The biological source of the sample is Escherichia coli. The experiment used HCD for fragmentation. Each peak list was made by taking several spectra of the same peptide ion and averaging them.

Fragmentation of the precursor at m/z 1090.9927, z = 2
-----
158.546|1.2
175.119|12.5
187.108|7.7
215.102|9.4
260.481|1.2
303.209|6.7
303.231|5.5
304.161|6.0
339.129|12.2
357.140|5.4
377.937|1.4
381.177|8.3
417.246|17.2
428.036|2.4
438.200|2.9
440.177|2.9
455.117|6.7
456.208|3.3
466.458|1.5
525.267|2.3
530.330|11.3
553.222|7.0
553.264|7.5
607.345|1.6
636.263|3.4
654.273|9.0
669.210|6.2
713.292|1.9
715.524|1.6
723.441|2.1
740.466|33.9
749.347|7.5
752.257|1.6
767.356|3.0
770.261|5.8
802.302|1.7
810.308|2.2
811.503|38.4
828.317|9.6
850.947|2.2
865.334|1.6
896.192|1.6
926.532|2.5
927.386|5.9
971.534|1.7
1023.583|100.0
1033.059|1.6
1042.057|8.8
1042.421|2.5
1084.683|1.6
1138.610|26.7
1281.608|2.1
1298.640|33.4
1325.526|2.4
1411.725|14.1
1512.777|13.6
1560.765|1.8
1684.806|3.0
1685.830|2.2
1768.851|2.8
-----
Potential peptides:
#1 DVT[+79.9663]TGDTLC[+57.0215]DPDAPIILER: 60%
#2 DVTT[+79.9663]GDTLC[+57.0215]DPDAPIILER: 40%
The peaks do not settle the modification site.
Annotation under the best match: {"y1": 175.119, "a2": 187.108, "b2": 215.102, "y2": 304.161, "int(PDAP)": 381.177, "y3": 417.246, "int(T[+79.9663]TGD)": 455.117, "b5-H3PO4": 456.208, "y4": 530.330, "int(PDAPII)": 607.345, "b6": 669.210, "y6-NH3": 723.441, "y6": 740.466, "b7": 770.261, "y7": 811.503, "b8-H2O": 865.334, "y8": 926.532, "y9": 1023.583, "y10": 1138.610, "y11-NH3": 1281.608, "y11": 1298.640, "y12": 1411.725, "y13": 1512.777, "y15": 1684.806, "y15 13C": 1685.830, "y16-NH3": 1768.851}